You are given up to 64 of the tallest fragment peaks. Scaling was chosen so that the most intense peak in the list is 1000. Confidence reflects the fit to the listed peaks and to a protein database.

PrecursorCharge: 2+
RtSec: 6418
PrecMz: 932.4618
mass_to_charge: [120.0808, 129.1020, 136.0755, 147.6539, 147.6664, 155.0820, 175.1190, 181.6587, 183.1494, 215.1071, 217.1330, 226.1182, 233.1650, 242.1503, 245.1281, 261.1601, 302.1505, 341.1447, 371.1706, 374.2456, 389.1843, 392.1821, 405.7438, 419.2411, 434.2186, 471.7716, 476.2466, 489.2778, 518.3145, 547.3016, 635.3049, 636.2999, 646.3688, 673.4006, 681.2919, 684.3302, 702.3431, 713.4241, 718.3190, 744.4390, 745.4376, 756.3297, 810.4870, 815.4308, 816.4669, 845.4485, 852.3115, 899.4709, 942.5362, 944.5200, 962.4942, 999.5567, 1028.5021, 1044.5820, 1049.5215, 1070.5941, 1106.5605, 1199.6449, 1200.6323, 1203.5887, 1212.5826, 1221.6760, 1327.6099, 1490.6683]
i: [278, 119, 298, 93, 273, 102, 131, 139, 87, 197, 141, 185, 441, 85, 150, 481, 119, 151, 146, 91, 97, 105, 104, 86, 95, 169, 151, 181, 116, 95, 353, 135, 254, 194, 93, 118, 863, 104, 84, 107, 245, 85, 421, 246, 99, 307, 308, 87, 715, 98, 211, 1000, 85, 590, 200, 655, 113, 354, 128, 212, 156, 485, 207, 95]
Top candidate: FLLYDYSFLPEGANSK, very high, 99%
Elemental formula: C89H126N18O26 | Mass error: -0.0 ppm | Matched intensity: 28% | Backbone bonds with an ion: 9 of 15 | Order taken from the database: F1-L2, P10-E11, G12-K16
Identified fragments: imm(F) = 120.0808 | y1-H2O+ = 129.1020 | imm(Y) = 136.0755 | a2+ = 233.1650 | b2+ = 261.1601 | b3+ = 374.2456 | int(LYD) = 392.1821 | y5+ = 476.2466 | y7-H2O+ = 684.3302 | y7+ = 702.3431 | y8+ = 815.4308 | y9+ = 962.4942 | y10+ = 1049.5215 | y11+ = 1212.5826 | y12+ = 1327.6099 | y13+ = 1490.6683

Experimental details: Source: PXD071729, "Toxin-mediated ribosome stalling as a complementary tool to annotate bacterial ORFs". Organism of origin: Mycobacterium tuberculosis H37Rv. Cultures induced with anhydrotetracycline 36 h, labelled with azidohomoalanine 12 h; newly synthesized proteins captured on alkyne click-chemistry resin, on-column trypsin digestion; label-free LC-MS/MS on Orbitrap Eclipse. Proteolytic enzyme: trypsin. Acquisition was done on Orbitrap Eclipse.